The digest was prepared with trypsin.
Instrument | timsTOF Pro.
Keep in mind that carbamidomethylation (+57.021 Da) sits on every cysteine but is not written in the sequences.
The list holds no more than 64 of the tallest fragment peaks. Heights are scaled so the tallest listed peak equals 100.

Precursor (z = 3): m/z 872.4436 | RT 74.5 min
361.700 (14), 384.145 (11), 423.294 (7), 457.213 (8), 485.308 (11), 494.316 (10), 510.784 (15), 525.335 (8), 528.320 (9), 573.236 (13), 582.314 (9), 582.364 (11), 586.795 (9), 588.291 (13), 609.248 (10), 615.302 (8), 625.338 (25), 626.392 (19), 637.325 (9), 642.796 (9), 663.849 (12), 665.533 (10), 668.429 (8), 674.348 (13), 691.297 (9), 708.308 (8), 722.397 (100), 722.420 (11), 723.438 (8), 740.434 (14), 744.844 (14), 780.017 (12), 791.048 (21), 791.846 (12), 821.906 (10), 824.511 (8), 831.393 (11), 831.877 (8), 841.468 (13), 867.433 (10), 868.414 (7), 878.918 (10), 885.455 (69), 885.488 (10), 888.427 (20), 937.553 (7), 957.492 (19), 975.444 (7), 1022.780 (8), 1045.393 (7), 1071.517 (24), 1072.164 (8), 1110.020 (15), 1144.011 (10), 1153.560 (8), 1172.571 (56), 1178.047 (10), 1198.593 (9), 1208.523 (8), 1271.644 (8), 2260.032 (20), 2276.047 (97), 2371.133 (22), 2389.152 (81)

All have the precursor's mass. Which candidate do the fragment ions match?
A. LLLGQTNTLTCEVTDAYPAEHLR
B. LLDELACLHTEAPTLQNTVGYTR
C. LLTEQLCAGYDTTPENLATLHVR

Candidate A. Matched ions (b and y): 16 for A, 2 for B and 1 for C.

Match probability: 99%
Peak identities:
625.338	y5
722.397	y6
361.700	y6^2+
885.455	y7
1071.517	y9
1172.571	y10
586.795	y10^2+
1271.644	y11
831.393	y14^2+
1110.020	y19^2+
2276.047	y20
2389.152	y21
525.335	b5
626.392	b6
740.434	b7
841.468	b8
867.433	y7-H2O
868.414	y7-NH3
878.918	y15-H2O^2+
2371.133	y21-H2O
722.420	b7-H2O
937.553	b9-NH3
1198.593	b11-NH3